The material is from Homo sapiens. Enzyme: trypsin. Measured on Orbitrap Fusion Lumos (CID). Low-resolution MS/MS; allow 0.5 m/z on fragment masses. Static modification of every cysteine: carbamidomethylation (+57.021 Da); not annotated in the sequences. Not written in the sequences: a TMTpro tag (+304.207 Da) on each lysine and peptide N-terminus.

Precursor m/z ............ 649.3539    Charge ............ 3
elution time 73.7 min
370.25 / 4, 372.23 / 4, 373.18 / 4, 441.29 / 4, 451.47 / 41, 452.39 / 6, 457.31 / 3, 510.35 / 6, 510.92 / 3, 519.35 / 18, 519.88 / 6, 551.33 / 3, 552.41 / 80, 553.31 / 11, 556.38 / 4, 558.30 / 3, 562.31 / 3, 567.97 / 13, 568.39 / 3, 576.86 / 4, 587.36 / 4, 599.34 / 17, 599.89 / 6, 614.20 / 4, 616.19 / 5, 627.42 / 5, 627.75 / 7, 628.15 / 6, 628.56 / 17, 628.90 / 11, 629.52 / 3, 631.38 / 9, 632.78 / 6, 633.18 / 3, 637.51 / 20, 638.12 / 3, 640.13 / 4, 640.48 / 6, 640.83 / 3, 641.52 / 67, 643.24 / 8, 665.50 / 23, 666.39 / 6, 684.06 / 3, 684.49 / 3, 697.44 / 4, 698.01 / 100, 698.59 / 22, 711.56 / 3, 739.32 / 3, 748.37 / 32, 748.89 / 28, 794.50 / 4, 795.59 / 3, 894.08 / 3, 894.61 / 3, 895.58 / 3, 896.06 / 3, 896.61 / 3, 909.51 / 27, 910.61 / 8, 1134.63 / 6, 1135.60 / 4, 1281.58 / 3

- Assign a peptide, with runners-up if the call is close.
  GPDGYDPQFITK
Conf.: confident

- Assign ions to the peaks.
  b2-18 441.29 | y1 451.47 | y1 isotope 452.39 | y6^2 519.35 | y2 552.41 | y2 isotope 553.31 | b3-18 556.38 | b8^2 or y7-18^2 567.97 | y7^2 576.86 | b4 631.38 | b9^2 641.52 | y3 665.50 | y3 isotope 666.39 | b10^2 698.01 | b11^2 748.37 | b5 794.50 | b6 909.51 | b6 isotope 910.61 | b8 1134.63 | b8 isotope 1135.60 | b9 1281.58

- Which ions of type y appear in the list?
  y1, y2, y3, y6 and y7.

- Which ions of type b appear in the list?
  b4, b5, b6, b8, b9, b10 and b11.

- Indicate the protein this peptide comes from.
  Helicase MOV-10 (MOV10, Q9HCE1), residues 716 to 727.

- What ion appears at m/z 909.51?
  At m/z 909.51 the ion is b6, which denotes the first 6 residues (GPDGYD), charge 1+.